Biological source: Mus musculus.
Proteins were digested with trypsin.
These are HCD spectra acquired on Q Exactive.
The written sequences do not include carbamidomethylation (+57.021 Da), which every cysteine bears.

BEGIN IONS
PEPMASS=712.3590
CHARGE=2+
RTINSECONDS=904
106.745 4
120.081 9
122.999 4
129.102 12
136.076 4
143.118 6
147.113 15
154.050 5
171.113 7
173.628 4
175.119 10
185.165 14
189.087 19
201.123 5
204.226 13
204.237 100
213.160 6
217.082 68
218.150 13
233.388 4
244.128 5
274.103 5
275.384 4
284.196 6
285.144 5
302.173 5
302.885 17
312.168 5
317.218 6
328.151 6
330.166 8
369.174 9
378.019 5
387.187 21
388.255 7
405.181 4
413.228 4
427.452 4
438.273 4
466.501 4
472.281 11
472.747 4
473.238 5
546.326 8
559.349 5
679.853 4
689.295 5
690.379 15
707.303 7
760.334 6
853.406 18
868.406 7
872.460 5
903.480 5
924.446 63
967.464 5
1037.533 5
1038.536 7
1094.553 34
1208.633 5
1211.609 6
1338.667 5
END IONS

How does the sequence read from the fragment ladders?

With m/z 712.3590 and charge 2+, the precursor has a neutral mass of 1422.703 Da.

y ions in order from the C-terminus, measured from water plus a proton (19.018):
y1 147.113: +128.095 = K
y2 218.150: +71.037 = A
y3 317.218: +99.068 = V
y4 388.255: +71.037 = A
y6 546.326: +158.071 = tentatively A + S, or G + T, order unknown
y8 690.379: +144.053 = tentatively G + S, order unknown
y9 853.406: +163.027 = M(+31.99)
y10 924.446: +71.040 = A
y11 1037.533: +113.087 = L/I
y12 1094.553: +57.020 = G
MH+ minus the last y ion: 329.16 = a gap (residues unknown)

The b ladder begins at 1.007 (a proton) and is read from the N-terminus:
b2 217.082: +216.075 = tentatively D + T, or E + S, order unknown
b3 330.166: +113.084 = L/I
b4 387.187: +57.021 = G

Result: <216.075>LGLAM[+31.9898]<144.053><158.071>AVAK, incomplete where a mass is shown. L stands for leucine or isoleucine, which have the same mass.

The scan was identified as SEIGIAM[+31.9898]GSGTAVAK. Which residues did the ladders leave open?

216.075: SE, 216.075 by calculation
144.053: GS, 144.053 by calculation
158.071: GT, 158.069 by calculation
The peptide's calculated mass is 1422.702 Da.

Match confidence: good
Peak identities: 147.113 = y1 | 218.150 = y2 | 317.218 = y3 | 388.255 = y4 | 546.326 = y6 | 690.379 = y8 | 853.406 = y9 | 924.446 = y10 | 1037.533 = y11 | 1094.553 = y12 | 217.082 = b2 | 330.166 = b3 | 387.187 = b4 | 129.102 = y1-H2O | 201.123 = y2-NH3 | 472.281 = y5-NH3 | 369.174 = b4-H2O | 189.087 = a2 | 302.173 = a3 | 143.118 = int(IG-CO) | 171.113 = int(IG) | 284.196 = int(IGI) | 405.181 = int(GIAM[+31.9898])